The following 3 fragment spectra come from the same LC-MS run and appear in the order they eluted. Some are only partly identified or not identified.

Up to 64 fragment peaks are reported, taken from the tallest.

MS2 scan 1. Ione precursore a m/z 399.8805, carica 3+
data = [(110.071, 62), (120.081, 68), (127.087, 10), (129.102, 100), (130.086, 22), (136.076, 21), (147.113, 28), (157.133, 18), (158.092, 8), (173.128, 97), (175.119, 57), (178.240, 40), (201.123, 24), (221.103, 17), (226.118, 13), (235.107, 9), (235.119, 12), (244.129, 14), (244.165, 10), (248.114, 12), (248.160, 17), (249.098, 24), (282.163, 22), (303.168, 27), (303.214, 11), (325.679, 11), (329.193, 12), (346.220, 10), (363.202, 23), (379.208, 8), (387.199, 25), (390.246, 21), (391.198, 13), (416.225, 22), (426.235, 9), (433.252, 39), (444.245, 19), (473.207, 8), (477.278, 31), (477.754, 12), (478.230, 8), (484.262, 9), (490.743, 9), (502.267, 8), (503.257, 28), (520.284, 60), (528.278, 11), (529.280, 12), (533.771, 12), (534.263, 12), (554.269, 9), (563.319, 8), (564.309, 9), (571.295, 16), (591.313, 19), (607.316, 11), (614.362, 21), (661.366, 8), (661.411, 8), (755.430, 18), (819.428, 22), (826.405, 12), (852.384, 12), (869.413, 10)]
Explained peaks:
m/z 175.12: y1
m/z 346.22: y2
m/z 433.25: y3
m/z 520.28: y4
m/z 607.32: y5
m/z 869.41: y7
m/z 201.12: b2
m/z 444.25: b4
m/z 591.31: b5
m/z 158.09: y1-NH3
m/z 329.19: y2-NH3
m/z 416.23: y3-NH3
m/z 503.26: y4-NH3
m/z 852.38: y7-NH3
m/z 490.74: y8-NH3^2
m/z 426.24: b4-H2O
m/z 173.13: a2
m/z 563.32: a5
m/z 391.20: int KDF
m/z 478.23: int KDFS
m/z 120.08: imm F
Assignment: SLKDFSSSK(+43.01)R
Certainty: good

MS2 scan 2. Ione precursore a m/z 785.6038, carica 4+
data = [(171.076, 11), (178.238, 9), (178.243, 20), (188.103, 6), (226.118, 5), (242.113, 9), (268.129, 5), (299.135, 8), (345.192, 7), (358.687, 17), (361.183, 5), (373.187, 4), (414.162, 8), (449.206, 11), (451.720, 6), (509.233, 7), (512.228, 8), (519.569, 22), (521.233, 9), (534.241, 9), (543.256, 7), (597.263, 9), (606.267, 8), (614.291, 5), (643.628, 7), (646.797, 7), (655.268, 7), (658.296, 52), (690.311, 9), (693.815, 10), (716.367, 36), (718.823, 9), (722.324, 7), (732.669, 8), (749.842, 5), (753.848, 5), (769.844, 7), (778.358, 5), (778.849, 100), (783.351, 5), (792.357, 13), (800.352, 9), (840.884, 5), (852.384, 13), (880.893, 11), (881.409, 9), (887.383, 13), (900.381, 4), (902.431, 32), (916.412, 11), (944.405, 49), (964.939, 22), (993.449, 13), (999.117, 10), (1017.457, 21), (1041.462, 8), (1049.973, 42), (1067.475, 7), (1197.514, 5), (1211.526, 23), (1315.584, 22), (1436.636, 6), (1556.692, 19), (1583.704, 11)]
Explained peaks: no ion series assigned
Assignment: no reliable match

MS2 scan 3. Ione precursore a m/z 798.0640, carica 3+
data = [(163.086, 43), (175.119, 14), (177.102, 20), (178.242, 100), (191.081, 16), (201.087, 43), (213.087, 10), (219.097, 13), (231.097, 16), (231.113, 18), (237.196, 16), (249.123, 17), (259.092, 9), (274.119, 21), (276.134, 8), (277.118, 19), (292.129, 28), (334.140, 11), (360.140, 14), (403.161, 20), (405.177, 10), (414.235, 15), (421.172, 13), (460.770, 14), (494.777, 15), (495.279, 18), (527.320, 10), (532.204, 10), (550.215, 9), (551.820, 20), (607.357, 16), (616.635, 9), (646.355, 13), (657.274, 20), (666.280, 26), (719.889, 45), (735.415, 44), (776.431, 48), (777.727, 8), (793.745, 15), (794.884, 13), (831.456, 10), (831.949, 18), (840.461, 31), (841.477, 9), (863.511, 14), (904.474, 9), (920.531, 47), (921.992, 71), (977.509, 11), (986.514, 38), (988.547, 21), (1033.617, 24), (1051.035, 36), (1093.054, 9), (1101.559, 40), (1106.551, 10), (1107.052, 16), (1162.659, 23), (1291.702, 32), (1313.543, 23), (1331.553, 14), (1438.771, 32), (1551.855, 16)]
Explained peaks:
m/z 175.12: y1
m/z 607.36: y5
m/z 735.42: y7
m/z 863.51: y8
m/z 920.53: y9
m/z 460.77: y9^2
m/z 1033.62: y10
m/z 1162.66: y11
m/z 1291.70: y12
m/z 646.36: y12^2
m/z 1438.77: y13
m/z 719.89: y13^2
m/z 1551.86: y14
m/z 776.43: y14^2
m/z 840.46: y15^2
m/z 921.99: y16^2
m/z 986.51: y17^2
m/z 1051.04: y18^2
m/z 1101.56: y19^2
m/z 191.08: b1
m/z 292.13: b2
m/z 421.17: b3
m/z 550.22: b4
m/z 831.46: y15-H2O^2
m/z 831.95: y15-NH3^2
m/z 977.51: y17-H2O^2
m/z 1093.05: y19-NH3^2
m/z 274.12: b2-H2O
m/z 403.16: b3-H2O
m/z 532.20: b4-H2O
m/z 163.09: a1
m/z 213.09: int TE-H2O
m/z 231.10: int TE
m/z 249.12: int FE-CO
m/z 259.09: int EE
m/z 276.13: int GAF
m/z 277.12: int FE
m/z 360.14: int TEE
Assignment: (+43.01)-FTEEYQLFEELGKGAFSVVR
Certainty: fair

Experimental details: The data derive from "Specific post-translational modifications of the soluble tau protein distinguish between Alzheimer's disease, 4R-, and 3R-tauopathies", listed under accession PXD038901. Species: Homo sapiens. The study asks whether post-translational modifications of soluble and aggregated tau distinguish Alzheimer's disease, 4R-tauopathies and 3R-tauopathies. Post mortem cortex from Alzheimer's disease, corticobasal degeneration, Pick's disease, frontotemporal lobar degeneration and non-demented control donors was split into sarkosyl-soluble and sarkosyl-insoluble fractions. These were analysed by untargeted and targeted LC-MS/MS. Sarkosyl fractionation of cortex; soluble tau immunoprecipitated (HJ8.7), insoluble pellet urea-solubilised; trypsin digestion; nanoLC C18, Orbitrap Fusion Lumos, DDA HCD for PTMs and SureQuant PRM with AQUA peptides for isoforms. Recorded for this sample: material: post mortem brain cortex. The protease here was trypsin. Data were collected with HCD fragmentation on Orbitrap Fusion Lumos.